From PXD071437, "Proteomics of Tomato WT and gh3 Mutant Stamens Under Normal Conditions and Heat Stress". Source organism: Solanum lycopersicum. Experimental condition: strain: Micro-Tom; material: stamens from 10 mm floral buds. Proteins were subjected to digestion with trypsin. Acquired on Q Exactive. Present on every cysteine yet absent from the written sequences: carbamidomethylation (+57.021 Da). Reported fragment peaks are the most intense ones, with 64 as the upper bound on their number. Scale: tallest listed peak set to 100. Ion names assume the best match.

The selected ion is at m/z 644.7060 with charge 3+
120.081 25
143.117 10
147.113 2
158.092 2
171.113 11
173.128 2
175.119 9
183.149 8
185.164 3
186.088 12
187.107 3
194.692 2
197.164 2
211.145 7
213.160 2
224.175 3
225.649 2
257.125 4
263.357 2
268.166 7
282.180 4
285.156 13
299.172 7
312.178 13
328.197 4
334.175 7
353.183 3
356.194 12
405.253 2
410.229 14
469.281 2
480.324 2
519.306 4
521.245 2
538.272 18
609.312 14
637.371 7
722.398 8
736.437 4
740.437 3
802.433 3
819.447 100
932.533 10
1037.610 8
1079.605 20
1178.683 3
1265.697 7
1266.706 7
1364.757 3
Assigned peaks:
- y1, 175.119
- y2, 312.178
- y4, 538.272
- y5, 609.312
- y6, 722.398
- y7, 819.447
- y7²⁺, 410.229
- y8, 932.533
- y9, 1079.605
- y10, 1178.683
- y11, 1265.697
- y12, 1364.757
- b2, 171.113
- b3, 285.156
- b4, 356.194
- b5, 469.281
- y1-NH3, 158.092
- y4-NH3, 521.245
- y6-NH3²⁺, 353.183
- y7-NH3, 802.433
- b8-H2O, 736.437
- a2, 143.117
- a4, 328.197
- int. LP-CO, 183.149
- int. IV-CO, 185.164
- int. AN, 186.088
- int. VS, 187.107
- int. LP, 211.145
- int. IV, 213.160
- int. ANA, 257.125
- int. PLA, 282.180
- int. NAI, 299.172
- int. SVF, 334.175
- Imm-F, 120.081
- y11 isotope, 1266.706
Plausible peptides: {"VANAIVVSVFLPLAPEHR": "99%"}
Calculated mass: 1931.0993 Da; Mass error: -1.6 ppm; Bond coverage: 15 of 17; Observed mass: 1931.096 Da